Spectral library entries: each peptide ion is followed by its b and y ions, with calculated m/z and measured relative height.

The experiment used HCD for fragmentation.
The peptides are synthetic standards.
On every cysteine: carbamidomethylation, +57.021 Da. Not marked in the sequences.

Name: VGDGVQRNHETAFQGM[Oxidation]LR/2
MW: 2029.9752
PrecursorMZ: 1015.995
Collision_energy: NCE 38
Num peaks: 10
175.119 999 y1
288.203 350 y2
329.146 126 b4
546.763 127 b10++
632.805 334 b12++
706.339 162 b13++
712.374 128 b7
826.417 175 b8
880.436 138 y15++
963.476 500 b9

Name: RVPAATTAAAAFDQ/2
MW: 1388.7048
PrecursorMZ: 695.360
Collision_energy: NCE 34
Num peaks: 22
147.076 866 y1
256.177 126 b2
262.103 999 y2
349.203 97 b7++
384.722 553 b8++
409.172 197 y3
420.240 734 b9++
424.267 52 b4
455.759 239 b10++
480.209 57 y4
491.277 27 b11++
495.304 90 b5
551.246 13 y5
596.352 84 b6
622.283 17 y6
697.399 112 b7
768.436 278 b8
839.473 435 b9
910.510 501 b10
981.548 765 b11
1128.616 311 b12
1243.643 414 b13

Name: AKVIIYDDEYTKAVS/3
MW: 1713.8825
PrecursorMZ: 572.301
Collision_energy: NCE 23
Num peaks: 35
106.050 485 y1
200.139 122 b2
205.118 82 y2
253.153 20 y5++
299.208 90 b3
334.684 199 y6++
344.723 21 b6++
399.206 15 y7++
402.237 30 b7++
404.250 125 y4
412.292 318 b4
456.719 33 y8++
459.750 42 b8++
505.298 492 y5
514.233 18 y9++
524.271 101 b9++
525.376 424 b5
595.764 82 y10++
605.803 20 b10++
652.306 42 y11++
656.327 28 b11++
668.361 519 y6
688.439 138 b6
720.374 228 b12++
755.893 999 b13++
797.404 106 y7
803.466 121 b7
805.427 524 b14++
912.431 80 y8
918.493 130 b8
1027.458 64 y9
1047.536 213 b9
1190.521 19 y10
1210.599 20 b10
1311.647 54 b11